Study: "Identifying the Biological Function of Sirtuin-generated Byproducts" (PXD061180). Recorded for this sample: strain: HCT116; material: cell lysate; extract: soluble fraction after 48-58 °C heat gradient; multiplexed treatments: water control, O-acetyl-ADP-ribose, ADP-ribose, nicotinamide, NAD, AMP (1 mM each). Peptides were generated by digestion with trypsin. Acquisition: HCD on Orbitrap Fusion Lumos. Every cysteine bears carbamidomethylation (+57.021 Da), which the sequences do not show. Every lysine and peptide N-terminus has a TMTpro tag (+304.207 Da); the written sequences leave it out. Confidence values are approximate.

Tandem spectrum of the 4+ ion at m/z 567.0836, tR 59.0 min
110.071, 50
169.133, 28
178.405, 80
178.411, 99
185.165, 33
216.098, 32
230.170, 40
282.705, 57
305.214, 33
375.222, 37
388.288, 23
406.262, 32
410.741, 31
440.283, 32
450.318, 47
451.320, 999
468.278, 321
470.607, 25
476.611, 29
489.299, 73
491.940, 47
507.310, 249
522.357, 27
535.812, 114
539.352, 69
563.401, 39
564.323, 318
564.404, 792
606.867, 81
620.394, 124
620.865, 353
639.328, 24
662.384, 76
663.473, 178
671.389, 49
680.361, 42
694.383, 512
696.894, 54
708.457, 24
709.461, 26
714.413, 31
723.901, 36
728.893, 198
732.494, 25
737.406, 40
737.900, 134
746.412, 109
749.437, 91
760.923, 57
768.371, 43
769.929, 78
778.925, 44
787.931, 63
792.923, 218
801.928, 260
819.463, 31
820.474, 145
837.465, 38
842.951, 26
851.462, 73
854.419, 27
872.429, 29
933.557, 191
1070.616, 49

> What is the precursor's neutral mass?
2264.305 Da, found by subtracting 1.00728 from the m/z and multiplying the difference by 4.

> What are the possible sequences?
1) TTIEAIHGLM[+15.9949]SQVIK (prob. 99%)

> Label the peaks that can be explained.
- 110.071: Imm-H
- 216.098: int(SQ)
- 282.705: y2++
- 305.214: intact tag
- 406.262: b1
- 451.320: y1
- 489.299: b2-H2O
- 507.310: b2
- 535.812: b7++
- 564.323: b8++
- 564.404: y2
- 620.394: b3
- 620.865: b9++
- 663.473: y3
- 694.383: b10++
- 728.893: b11-H2O++
- 737.900: b11++
- 749.437: b4
- 792.923: b12-H2O++
- 801.928: b12++
- 820.474: b5
- 842.951: b13-NH3++
- 851.462: b13++
- 933.557: b6
- 1070.616: b7

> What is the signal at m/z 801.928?
m/z 801.928 corresponds to b12++, i.e. the first 12 residues (TTIEAIHGLMSQ), charge 2+.

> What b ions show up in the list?
b1, b2, b3, b4, b5, b6, b7, b8, b9, b10, b11, b12 and b13.

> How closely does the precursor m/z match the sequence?
The error is -0.3 ppm, given a calculated m/z of 567.0838.

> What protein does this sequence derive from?
COP9 signalosome complex subunit 5 (COPS5, Q92905), residues 310 to 324.